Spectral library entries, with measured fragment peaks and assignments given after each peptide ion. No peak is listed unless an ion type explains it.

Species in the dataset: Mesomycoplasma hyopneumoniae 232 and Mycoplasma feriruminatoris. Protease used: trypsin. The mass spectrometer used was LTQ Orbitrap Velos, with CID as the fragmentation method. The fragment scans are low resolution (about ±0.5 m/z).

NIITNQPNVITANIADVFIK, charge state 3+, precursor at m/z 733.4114
341.18 104 b3
407.28 152 y3
506.42 97 y4
554.54 130 b10²⁺
595.80 99 b11-H2O²⁺
621.32 144 y5
631.52 198 b12-H2O²⁺
667.37 102 b6-NH3
684.37 339 b6
685.40 114 b6 isotope
692.41 999 y6
693.42 420 y6 isotope
754.14 420 b14²⁺
758.26 277 y14²⁺
805.34 166 y7
896.68 313 b17²⁺
919.52 303 y8
920.63 215 y8 isotope
929.88 183 y17²⁺
970.27 159 b18²⁺
986.29 393 y18²⁺
990.61 166 y9
991.60 117 y9 isotope
994.48 239 b9
995.58 163 b9 isotope
1026.79 315 b19²⁺
1091.62 268 y10
1092.70 196 y10 isotope
1107.70 113 b10
ID confidence: 0.99

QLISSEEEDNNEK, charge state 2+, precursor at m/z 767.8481
337.15 109 b3-H2O
338.14 132 b3-NH3
355.22 178 b3
425.18 188 b4-NH3
504.18 306 y4
538.26 76 y9-H2O²⁺
581.89 76 y10-H2O²⁺
590.61 76 y10²⁺
619.22 324 y5
620.30 69 y5 isotope
638.33 76 y11-H2O²⁺
640.30 126 b6-H2O
647.20 105 y11²⁺
730.35 128 y6-H2O
860.36 67 y7-NH3
877.31 559 y7
878.32 216 y7 isotope
898.47 106 b8-H2O
1006.37 370 y8
1007.40 122 y8 isotope
1013.42 246 b9-H2O
1093.41 446 y9
1094.37 130 y9 isotope
1127.55 94 b10-H2O
1162.41 77 y10-H2O
1163.48 133 y10-NH3
1180.43 999 y10
1181.40 365 y10 isotope
1293.61 472 y11
1294.54 236 y11 isotope
1370.59 75 b12-H2O
ID confidence: 0.99

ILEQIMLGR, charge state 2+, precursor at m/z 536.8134
199.15 229 a2
227.13 258 b2
232.10 187 y2
345.24 270 y3
356.16 96 b3
476.29 758 y4
477.26 115 y4 isotope
480.25 80 y8²⁺
484.26 222 b4
485.25 38 b4 isotope
569.44 69 a5
580.39 45 b5-NH3
589.36 418 y5
590.38 123 y5 isotope
597.36 293 b5
598.44 64 b5 isotope
717.45 519 y6
718.51 129 y6 isotope
728.33 132 b6
729.29 41 b6 isotope
828.43 55 y7-H2O
829.47 59 y7-NH3
841.51 130 b7
842.57 46 b7 isotope
846.46 999 y7
847.50 344 y7 isotope
959.57 88 y8
960.53 45 y8 isotope
ID confidence: 0.99

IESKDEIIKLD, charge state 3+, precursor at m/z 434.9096
215.12 75 a2
243.12 76 b2
375.32 46 y3
488.36 132 y4
489.45 21 y4 isotope
522.03 43 y9-H2O²⁺
531.01 999 y9²⁺
555.32 20 b5-H2O
573.32 20 b5
586.56 359 y10-H2O²⁺
595.55 544 y10²⁺
601.49 22 y5
702.40 30 b6
845.51 21 y7
ID confidence: 0.99

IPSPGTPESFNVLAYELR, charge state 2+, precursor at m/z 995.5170
580.29 92 y4
651.29 162 y5
652.40 55 y5 isotope
719.59 242 y12²⁺
761.06 201 y13-H2O²⁺
764.39 195 y6
765.35 74 y6 isotope
838.11 299 y15-H2O²⁺
847.10 999 y15²⁺
863.57 135 y7
881.56 106 y16-H2O²⁺
890.61 150 y16²⁺
939.15 292 y17²⁺
1124.60 102 y9
1125.63 76 y9 isotope
1211.65 209 y10
1212.61 135 y10 isotope
1340.80 82 y11
1437.73 736 y12
1438.73 651 y12 isotope
1692.88 94 y15
1693.83 63 y15 isotope
1779.94 94 y16
1781.03 82 y16 isotope
ID confidence: 0.99